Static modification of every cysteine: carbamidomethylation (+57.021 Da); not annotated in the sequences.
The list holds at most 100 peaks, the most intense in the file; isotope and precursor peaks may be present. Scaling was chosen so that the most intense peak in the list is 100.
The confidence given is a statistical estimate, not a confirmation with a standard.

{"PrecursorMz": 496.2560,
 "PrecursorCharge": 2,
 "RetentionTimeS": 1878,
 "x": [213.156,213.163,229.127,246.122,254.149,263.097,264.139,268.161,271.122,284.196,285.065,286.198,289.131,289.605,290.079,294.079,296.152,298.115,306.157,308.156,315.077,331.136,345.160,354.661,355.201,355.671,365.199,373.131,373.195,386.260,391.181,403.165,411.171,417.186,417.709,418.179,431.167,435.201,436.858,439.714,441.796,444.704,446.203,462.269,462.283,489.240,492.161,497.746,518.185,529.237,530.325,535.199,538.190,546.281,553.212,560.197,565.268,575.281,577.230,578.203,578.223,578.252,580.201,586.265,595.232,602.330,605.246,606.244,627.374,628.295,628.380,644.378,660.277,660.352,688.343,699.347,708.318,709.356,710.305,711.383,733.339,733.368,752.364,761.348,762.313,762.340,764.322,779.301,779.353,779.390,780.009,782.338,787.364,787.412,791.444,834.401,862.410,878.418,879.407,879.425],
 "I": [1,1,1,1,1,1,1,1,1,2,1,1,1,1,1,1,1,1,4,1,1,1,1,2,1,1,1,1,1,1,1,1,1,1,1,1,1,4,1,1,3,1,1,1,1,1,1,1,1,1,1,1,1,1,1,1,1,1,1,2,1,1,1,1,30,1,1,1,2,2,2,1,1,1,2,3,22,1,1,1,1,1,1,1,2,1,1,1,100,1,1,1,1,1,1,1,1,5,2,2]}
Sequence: LVALCEMR (0.99)
Error: -1.6 ppm; Explained intensity: 75%; From protein: tRNA pseudouridine synthase B (truB, P58063); Organism: Caulobacter vibrioides; Observed mass: 990.497 Da; Stretches of unproven order: M7-R8
Assignments: y(2) 306.157 | y(3) 435.201 | y(4) 595.232 | y(5) 708.318 | y(5)^2 354.661 | y(6) 779.353 | y(7) 878.418 | y(7)^2 439.714 | b(2) 213.156 | b(3) 284.196 | y(2)-NH3 289.131 | y(3)-H2O 417.186 | y(3)-NH3 418.179 | y(4)-NH3 578.203 | y(4)-NH3^2 289.605 | y(6)-H2O 761.348 | internal-CE 290.079 | internal-ALC 345.160 | internal-LCE 403.165 | y(7)+i 879.425

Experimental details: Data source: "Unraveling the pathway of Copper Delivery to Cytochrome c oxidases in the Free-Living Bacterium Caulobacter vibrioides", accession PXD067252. The sample was prepared from Caulobacter vibrioides NA1000. Proteolysis was carried out with trypsin. Instrument of acquisition: timsTOF Pro.